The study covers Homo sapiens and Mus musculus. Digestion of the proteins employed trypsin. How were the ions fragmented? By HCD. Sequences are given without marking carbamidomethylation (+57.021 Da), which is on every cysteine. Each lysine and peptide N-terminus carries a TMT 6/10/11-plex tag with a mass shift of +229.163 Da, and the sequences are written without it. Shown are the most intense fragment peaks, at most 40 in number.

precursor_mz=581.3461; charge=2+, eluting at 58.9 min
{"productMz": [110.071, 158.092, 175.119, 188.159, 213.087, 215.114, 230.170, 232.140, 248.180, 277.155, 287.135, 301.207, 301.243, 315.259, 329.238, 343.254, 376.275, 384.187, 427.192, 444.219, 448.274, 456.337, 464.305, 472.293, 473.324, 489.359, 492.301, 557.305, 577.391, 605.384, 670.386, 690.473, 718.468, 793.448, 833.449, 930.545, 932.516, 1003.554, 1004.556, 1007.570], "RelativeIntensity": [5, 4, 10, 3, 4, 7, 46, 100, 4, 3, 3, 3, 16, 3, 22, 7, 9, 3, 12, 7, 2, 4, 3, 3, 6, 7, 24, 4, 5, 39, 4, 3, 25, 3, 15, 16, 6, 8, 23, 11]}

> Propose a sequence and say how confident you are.
VYLLPDGR - confident

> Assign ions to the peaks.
[(175.119, "y1"), (232.140, "y2"), (444.219, "y4"), (557.305, "y5"), (670.386, "y6"), (833.449, "y7"), (329.238, "b1"), (492.301, "b2"), (605.384, "b3"), (718.468, "b4"), (930.545, "b6"), (158.092, "y1-NH3"), (215.114, "y2-NH3"), (427.192, "y4-NH3"), (301.243, "a1"), (464.305, "a2"), (577.391, "a3"), (690.473, "a4"), (213.087, "internal PD"), (277.155, "internal YL"), (230.170, "intact tag")]

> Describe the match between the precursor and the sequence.
With a calculated m/z of 581.3451, the error comes to +1.7 ppm.